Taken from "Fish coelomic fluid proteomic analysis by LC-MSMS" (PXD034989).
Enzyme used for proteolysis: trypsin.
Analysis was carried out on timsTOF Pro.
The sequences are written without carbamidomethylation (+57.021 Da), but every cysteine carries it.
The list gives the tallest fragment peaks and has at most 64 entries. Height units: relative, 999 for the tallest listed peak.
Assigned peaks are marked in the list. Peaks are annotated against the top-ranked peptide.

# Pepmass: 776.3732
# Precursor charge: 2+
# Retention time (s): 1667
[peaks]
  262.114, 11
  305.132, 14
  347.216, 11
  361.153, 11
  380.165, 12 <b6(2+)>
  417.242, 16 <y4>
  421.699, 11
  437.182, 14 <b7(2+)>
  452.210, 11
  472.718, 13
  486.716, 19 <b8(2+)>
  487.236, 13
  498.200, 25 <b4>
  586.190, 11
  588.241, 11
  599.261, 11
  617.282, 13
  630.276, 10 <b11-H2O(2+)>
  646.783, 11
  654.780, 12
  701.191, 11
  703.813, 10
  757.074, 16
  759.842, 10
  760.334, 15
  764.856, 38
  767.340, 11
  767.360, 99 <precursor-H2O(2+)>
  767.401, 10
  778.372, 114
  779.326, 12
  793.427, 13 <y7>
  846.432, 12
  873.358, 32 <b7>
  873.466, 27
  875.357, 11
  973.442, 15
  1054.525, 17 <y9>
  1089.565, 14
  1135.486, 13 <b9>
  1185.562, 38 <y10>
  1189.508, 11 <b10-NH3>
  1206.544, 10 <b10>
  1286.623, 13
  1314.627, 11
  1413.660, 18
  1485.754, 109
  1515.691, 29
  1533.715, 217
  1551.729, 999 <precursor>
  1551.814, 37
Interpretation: HTQMFNNVYAAQK
Probability: 0.90
Alternative assignments: -
Modifications: none
Formula: C68H102N20O20S
Calculated mass: 1550.7300 Da
Precursor mass error: +1.2 ppm
Matched intensity: 59%
Backbone bonds with an ion: 7 of 12
Measured neutral mass: 1550.732 Da
Residues whose order the peaks leave open: H1-Q3, F5-N6, A11-K13